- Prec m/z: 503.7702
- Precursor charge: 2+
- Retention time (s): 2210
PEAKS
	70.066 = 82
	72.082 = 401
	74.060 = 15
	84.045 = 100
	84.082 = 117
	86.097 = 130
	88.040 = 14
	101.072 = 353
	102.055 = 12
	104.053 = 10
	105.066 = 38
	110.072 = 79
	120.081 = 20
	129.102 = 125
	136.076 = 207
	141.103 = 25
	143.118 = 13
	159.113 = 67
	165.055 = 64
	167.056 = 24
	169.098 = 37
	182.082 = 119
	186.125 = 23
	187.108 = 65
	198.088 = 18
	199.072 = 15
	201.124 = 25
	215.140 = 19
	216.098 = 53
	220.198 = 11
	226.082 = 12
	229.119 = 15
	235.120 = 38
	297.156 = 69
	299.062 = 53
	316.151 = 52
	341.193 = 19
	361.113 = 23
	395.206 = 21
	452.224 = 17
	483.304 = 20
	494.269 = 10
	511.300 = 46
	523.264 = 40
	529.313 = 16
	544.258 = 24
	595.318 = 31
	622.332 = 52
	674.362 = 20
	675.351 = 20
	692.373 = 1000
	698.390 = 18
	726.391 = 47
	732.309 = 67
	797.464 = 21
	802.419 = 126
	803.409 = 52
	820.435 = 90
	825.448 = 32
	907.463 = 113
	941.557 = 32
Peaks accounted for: y1 +Y 182.08, y5 595.32, y6 +P 692.37, y7 +Q 820.44, y8 +S 907.46, b2 +VS 187.11, b7 726.39, y6-H2O 674.36, y6-NH3 675.35, y7-H2O 802.42, y7-NH3 803.41, b2-H2O 169.10, b3-H2O 297.16, a2 159.11, a7 698.39, internal SQ-H2O 198.09, internal SQ 216.10, internal PSR 341.19, internal PSRAV 511.30, imm. P 70.07, imm. V 72.08, imm. Q-NH3 84.05, imm. Q 101.07, imm. Y 136.08
Likeliest peptide: VSQPSRAVY [confident, 99%]
Chemical formula: C44H71N13O14
Monoisotopic mass: 1005.5243 Da
Error: +1.5 ppm
Bond coverage: 6 of 8
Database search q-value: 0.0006

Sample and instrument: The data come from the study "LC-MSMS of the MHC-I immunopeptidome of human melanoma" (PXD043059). The specimen is from Homo sapiens. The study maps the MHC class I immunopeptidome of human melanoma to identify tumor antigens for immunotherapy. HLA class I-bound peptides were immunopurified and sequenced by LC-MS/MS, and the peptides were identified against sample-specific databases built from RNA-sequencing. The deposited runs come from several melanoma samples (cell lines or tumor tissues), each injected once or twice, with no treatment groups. Sample details: extract: MHC class I immunoprecipitated peptides. Sample preparation did not include digestion with a protease. What were the spectra measured on? orbitrap.